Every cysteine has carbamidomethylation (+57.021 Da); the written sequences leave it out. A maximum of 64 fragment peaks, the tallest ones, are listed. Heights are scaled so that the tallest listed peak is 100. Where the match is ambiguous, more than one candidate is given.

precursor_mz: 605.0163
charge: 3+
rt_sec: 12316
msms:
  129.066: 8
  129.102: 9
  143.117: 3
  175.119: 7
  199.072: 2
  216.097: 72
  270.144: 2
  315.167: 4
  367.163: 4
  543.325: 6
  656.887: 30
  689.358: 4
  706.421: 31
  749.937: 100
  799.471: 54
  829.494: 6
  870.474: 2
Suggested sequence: TNVSVNLSLALAELGRR, fairly high
Modifications: none; Calculated monoisotopic mass: 1812.0217 Da; Share of listed intensity explained: 89%; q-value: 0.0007; Protein match: Flagellar synthesis regulator, putative ATPase (PP_4342, Q88EW0); Residues: 22-38; Protein's organism: Pseudomonas putida; Observed mass: 1812.027 Da; Residues whose order the peaks leave open: T1-N2, N6-L7, S8-R16
Peak annotations:
y(1)+: 175.12
b(2)-NH3+: 199.07
b(2)+: 216.10
b(3)+: 315.17
y(10)++: 543.33
y(12)++: 656.89
y(13)++: 706.42
y(14)++: 749.94
y(15)++: 799.47

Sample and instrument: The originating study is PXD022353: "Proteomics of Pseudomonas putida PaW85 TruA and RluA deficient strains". The biological source of the sample is Pseudomonas putida KT2440. Sample conditions: strain: PaW85 (KT2440 isogenic); material: whole cells; genotype: truA deletion; medium: M9 glucose + casamino acids; time: mid-log phase. Digestion protease: trypsin. Instrument = LTQ Orbitrap XL.